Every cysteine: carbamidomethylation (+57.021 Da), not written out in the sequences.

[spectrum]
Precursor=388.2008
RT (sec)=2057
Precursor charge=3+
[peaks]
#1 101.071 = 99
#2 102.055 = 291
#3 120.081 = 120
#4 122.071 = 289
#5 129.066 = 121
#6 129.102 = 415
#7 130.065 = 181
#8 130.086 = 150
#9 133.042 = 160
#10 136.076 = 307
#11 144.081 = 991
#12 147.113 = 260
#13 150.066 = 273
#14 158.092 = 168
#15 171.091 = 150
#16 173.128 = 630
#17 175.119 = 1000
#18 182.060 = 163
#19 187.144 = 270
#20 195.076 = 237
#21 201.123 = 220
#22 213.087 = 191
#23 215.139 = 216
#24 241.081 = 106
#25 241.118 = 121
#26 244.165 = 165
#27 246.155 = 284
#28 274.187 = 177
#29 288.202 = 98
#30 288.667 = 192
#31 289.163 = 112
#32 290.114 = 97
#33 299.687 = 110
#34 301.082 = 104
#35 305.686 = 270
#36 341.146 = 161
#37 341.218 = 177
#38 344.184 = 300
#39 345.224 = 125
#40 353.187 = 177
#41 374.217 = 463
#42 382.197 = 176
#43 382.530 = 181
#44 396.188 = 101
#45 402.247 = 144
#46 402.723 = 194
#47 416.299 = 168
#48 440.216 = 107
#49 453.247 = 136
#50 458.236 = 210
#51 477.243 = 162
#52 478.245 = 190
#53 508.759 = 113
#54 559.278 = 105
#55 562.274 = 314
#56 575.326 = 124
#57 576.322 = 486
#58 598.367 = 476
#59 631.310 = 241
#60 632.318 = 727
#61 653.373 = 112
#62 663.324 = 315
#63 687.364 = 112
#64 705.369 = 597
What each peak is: 147.113: y1 +K, 416.299: y3 +LR, 576.322: y4 +C, 288.667: y4(2+), 705.369: y5 +E, 353.187: y5(2+), 402.723: y6(2+) +V, 453.247: y7(2+) +T, 129.102: y1-18, 130.086: y1-17, 687.364: y5-18, 344.184: y5-18(2+), 508.759: y8-18(2+), 241.081: b2-17, 341.146: b3-18, 440.216: b4-18, 101.071: a1, 382.197: p-18(3+), 382.530: p-17(3+), 102.055: immonium E, 133.042: immonium C(cam)
Best candidate: QETVECLRK (0.99)
PTMs: only the fixed ones
Formula: C47H83N15O17S
Calculated mass: 1161.5812 Da
Mass error: -0.5 ppm
Intensity explained: 29%
Cleavages seen: 6 of 8
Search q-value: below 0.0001
Protein: Calcium/calmodulin-dependent protein kinase type II subunit gamma (Camk2g, Q923T9)
Measured neutral mass: 1161.581 Da
Order not shown by the fragments: Q1-E2, L7-R8

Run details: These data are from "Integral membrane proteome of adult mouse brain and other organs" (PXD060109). Organism: Mus musculus. Sample details: genotype: wild type; material: forebrain; extract: integral membrane fraction (carbonate-extracted); time: adult. Enzymatic digestion was performed using trypsin.